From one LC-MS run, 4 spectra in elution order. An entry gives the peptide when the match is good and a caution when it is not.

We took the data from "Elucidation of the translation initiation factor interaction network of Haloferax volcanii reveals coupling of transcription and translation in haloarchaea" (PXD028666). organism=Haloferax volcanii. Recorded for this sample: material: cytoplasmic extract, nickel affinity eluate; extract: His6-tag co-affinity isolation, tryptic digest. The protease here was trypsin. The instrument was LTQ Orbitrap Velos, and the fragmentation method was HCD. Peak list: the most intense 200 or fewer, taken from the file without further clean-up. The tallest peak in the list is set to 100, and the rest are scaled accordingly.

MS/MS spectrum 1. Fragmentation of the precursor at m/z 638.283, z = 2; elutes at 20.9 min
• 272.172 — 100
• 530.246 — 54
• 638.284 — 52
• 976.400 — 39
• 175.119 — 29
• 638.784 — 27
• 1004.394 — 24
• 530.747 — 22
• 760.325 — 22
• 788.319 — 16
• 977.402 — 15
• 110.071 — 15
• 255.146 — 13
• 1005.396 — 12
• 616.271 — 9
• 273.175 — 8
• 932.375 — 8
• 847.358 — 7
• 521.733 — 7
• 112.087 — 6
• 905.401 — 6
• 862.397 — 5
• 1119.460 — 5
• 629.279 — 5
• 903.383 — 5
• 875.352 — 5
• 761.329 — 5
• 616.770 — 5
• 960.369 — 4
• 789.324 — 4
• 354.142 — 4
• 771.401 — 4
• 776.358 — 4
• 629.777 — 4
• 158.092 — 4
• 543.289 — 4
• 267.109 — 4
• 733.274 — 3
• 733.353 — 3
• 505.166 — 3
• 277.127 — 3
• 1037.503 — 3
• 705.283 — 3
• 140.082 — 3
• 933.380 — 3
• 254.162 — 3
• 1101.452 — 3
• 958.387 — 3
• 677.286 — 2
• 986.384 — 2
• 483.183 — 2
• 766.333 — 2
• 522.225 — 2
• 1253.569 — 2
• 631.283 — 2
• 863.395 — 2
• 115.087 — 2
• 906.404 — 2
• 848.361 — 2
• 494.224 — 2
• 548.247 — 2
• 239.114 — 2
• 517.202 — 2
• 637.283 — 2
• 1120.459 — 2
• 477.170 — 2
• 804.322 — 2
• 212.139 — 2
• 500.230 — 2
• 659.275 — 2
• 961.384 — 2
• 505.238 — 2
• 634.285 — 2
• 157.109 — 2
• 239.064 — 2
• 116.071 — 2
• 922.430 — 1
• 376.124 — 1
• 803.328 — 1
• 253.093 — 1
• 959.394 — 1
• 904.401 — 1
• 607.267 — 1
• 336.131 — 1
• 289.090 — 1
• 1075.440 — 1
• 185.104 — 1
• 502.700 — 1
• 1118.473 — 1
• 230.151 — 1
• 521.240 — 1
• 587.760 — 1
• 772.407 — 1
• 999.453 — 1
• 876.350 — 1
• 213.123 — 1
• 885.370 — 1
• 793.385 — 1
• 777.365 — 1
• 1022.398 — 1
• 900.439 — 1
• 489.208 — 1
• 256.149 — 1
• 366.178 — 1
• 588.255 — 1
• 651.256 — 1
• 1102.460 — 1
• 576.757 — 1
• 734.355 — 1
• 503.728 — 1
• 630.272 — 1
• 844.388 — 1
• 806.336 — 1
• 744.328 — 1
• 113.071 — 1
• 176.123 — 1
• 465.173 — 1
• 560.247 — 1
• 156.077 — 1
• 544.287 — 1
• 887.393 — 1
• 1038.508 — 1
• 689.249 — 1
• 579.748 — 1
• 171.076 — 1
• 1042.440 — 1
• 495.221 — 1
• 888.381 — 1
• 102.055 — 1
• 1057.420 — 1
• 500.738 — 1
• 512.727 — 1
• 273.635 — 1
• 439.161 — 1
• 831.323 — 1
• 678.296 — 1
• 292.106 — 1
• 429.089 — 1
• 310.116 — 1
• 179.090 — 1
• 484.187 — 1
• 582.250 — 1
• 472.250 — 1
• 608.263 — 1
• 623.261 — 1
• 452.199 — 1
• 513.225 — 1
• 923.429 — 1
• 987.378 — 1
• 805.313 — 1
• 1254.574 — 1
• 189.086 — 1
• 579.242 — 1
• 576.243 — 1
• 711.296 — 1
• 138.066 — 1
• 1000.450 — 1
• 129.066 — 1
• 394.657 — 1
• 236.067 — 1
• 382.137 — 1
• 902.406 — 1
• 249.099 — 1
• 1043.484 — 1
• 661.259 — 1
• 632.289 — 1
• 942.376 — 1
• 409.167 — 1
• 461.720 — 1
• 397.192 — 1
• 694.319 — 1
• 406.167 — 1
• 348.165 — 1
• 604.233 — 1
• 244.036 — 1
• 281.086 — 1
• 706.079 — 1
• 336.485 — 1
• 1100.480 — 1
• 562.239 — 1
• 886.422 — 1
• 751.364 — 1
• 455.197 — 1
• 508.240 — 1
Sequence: TDHEVEAAEPR, carrying a sodium ion in place of a proton (+21.982 Da) at an undetermined site 90%
Ions assigned: immonium E at 102.055 | immonium H at 110.071 | immonium R-NH3 at 112.087 | y_1-H2O at 157.109 | y_1-NH3 at 158.092 | y_1 at 175.119 | y_1 iso1 at 176.123 | b_2 at 239.064 | int. HE-CO at 239.114 | int. HE-H2O at 249.099 | y_2-H2O at 254.162 | y_2-NH3 at 255.146 | y_2-NH3 iso1 at 256.149 | int. HE at 267.109 | y_2 at 272.172 | y_2 iso1 at 273.175 | int. HEV-H2O at 348.165 | int. HEV at 366.178 | b_3 at 376.124 | y_4 at 472.250 | a_4 at 477.170 | int. HEVE at 495.221 | b_9^2 at 502.700 | b_4 at 505.166 | y_5 at 543.289 | a_5 at 576.243 | y_10-NH3^2 at 579.242 | y_10-NH3^2 iso1 at 579.748 | y_10^2 at 587.760 | b_5 at 604.233 | p-H2O^2 at 629.279 | p-H2O^2 iso1 at 629.777 | p^2 at 638.284 | p^2 iso1 at 638.784 | a_6 at 705.283 | b_6 at 733.274 | y_7 at 771.401 | y_7 iso1 at 772.407 | b_7 at 804.322 | a_8 at 847.358 | a_8 iso1 at 848.361 | b_8 at 875.352 | b_8 iso1 at 876.350 | y_8 at 900.439 | a_9 at 976.400 | a_9 iso1 at 977.402 | b_9-H2O at 986.384 | b_9 at 1004.394 | b_9 iso1 at 1005.396 | y_9 at 1037.503 | y_9 iso1 at 1038.508 | b_10 at 1101.452 | b_10 iso1 at 1102.460

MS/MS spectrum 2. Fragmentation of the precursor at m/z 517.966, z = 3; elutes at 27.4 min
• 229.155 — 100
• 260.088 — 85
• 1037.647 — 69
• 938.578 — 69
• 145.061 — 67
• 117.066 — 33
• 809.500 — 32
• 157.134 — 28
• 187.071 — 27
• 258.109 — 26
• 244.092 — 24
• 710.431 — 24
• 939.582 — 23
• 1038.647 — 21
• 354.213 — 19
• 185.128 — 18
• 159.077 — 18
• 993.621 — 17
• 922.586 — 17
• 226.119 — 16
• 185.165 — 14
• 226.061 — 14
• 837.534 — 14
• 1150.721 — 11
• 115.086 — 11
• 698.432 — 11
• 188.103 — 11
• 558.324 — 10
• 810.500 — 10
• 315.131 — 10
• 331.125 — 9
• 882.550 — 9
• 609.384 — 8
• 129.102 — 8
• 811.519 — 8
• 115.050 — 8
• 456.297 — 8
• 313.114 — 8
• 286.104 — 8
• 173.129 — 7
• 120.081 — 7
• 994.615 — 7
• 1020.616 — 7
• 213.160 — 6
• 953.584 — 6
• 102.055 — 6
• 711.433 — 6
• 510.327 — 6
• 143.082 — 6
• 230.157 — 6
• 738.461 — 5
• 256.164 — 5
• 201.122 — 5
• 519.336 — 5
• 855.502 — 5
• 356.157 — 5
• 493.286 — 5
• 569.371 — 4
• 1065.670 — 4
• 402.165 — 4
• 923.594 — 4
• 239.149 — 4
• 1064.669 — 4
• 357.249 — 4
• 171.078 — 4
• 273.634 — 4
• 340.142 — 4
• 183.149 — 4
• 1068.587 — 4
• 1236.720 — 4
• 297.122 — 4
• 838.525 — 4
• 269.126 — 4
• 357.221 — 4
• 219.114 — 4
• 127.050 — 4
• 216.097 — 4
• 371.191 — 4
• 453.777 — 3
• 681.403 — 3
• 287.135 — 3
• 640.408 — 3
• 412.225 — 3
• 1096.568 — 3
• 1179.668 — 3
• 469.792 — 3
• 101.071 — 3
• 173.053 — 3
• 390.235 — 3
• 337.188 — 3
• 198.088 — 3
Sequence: SGDAAIVTVRPQKPL 99%
Formula: C68H118N20O21
Ions assigned: immonium Q at 101.071 | int. AA-CO at 115.086 | a_2 at 117.066 | b_2-H2O at 127.050 | int. AA at 143.082 | b_2 at 145.061 | int. AI-CO at 157.134 | int. DA-CO at 159.077 | int. VT-CO at 173.129 | int. AI at 185.128 | int. IV-CO at 185.165 | int. DA at 187.071 | int. VT at 201.122 | int. IV at 213.160 | int. PQ at 226.119 | y_2 at 229.155 | y_2 iso1 at 230.157 | int. GDA at 244.092 | int. AAI at 256.164 | int. DAA at 258.109 | b_3 at 260.088 | b_4-H2O at 313.114 | int. GDAA at 315.131 | b_4 at 331.125 | int. PQK at 354.213 | y_3 at 357.249 | int. DAAI at 371.191 | b_5 at 402.165 | int. VTVR at 456.297 | y_8^2 at 469.792 | y_6 at 738.461 | y_7 at 837.534 | y_8 at 938.578 | y_8 iso1 at 939.582 | y_9-NH3 at 1020.616 | y_9 at 1037.647 | y_9 iso1 at 1038.647 | y_10 at 1150.721

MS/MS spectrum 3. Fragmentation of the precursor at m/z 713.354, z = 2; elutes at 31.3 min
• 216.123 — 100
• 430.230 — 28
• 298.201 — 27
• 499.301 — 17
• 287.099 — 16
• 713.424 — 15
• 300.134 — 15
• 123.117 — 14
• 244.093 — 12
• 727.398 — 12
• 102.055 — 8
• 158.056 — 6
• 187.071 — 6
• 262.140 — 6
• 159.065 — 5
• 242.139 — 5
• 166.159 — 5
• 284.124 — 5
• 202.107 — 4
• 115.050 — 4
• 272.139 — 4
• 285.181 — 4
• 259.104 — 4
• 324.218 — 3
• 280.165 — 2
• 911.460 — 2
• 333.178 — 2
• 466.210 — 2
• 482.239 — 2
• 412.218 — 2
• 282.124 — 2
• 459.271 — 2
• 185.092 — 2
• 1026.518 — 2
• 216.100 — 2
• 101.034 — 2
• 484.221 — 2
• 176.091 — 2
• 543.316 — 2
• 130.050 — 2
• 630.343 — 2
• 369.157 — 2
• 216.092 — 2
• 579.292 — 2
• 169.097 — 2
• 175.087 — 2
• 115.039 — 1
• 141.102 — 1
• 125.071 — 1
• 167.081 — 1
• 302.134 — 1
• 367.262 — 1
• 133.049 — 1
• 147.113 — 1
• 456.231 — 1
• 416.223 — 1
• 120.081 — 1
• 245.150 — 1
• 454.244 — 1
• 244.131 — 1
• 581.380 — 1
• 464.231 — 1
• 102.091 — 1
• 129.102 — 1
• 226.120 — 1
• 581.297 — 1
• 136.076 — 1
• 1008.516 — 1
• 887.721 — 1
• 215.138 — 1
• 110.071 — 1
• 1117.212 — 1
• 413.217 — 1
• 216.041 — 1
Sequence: DGELPWPSIPADK picked at isotope +1 80%
Ions assigned: immonium E at 102.055 | y_1-H2O at 129.102 | y_1 at 147.113 | y_2-H2O at 244.131 | y_2 at 262.140 | y_3 at 333.178 | y_4-H2O at 412.218 | y_4-H2O iso1 at 413.217 | y_4 at 430.230 | y_5 at 543.316 | y_6 at 630.343 | y_7 at 727.398

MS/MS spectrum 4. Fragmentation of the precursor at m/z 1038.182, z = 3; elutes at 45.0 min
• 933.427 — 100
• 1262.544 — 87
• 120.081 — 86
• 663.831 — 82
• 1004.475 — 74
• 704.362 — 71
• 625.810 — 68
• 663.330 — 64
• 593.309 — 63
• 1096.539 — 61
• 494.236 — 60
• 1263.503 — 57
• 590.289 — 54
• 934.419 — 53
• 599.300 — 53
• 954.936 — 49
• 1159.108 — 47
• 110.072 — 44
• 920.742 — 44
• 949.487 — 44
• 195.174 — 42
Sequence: NELHVVADAFTAGAVELIEEAGGDAELSER 90%
Formula: C133H210N36O50
Ions assigned: immonium H at 110.072 | immonium F at 120.081 | b_4 at 494.236 | b_11-H2O^2 at 590.289 | b_5 at 593.309 | b_11^2 at 599.300 | b_12-H2O^2 at 625.810 | b_13^2 at 663.330 | b_13^2 iso1 at 663.831 | y_6 at 704.362 | y_9 at 933.427 | b_9 at 949.487 | y_10 at 1004.475 | b_10 at 1096.539 | y_12 at 1262.544